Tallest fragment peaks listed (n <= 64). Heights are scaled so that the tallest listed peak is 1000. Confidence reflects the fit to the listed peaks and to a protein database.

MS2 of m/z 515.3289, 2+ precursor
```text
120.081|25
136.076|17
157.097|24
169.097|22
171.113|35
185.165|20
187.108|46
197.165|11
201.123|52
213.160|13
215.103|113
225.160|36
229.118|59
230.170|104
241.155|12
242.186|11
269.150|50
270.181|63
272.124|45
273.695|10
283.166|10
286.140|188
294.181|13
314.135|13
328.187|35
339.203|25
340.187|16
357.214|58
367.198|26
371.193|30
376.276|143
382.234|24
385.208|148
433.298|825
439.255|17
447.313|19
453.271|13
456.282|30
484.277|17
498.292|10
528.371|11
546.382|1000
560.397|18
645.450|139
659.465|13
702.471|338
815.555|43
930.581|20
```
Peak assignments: [(376.276, "y1"), (433.298, "y2"), (546.382, "y3"), (645.450, "y4"), (702.471, "y5"), (815.555, "y6"), (930.581, "y7"), (215.103, "b2"), (328.187, "b3"), (385.208, "b4"), (484.277, "b5"), (528.371, "y3-18"), (367.198, "b4-18"), (187.108, "a2"), (357.214, "a4"), (456.282, "a5"), (157.097, "internal GV"), (171.113, "internal LG"), (185.165, "internal VL-28"), (201.123, "internal DL-28"), (213.160, "internal VL"), (229.118, "internal DL"), (270.181, "internal LGV"), (286.140, "internal DLG"), (230.170, "tag ion")]
Candidates, best first:
1) VDLGVLGK[TMT6plex], very high, 99%
Modified residues: a TMT 6/10/11-plex tag on K8 | Formula: C44[13C]4H85N10[15N]O13 | Calculated mass: 1028.6433 Da | Share of listed intensity explained: 89% | Cleavages seen: 7 of 7 | Protein match: Phosphoglucomutase-1 (Pgm1, Q9D0F9) | Position in protein: 165-172 | Observed mass: 1028.643 Da | Residues whose order the peaks leave open: none

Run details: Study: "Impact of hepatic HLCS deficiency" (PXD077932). The sample was prepared from Mus musculus. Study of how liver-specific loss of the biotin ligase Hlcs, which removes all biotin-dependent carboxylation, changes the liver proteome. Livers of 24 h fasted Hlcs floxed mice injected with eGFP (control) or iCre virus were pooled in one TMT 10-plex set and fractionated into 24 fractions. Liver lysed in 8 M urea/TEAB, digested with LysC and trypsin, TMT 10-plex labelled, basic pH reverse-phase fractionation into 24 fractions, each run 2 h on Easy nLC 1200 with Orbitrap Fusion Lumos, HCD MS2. Sample details: run type: fraction series; material: liver; genotype: Hlcs floxed; time: 24 h fasted; tmt mix: eGFP-injected control and iCre-injected Hlcs liver knockout; fraction: 2. Peptides were generated by digestion with trypsin. Spectra were recorded on Orbitrap Fusion Lumos using HCD fragmentation.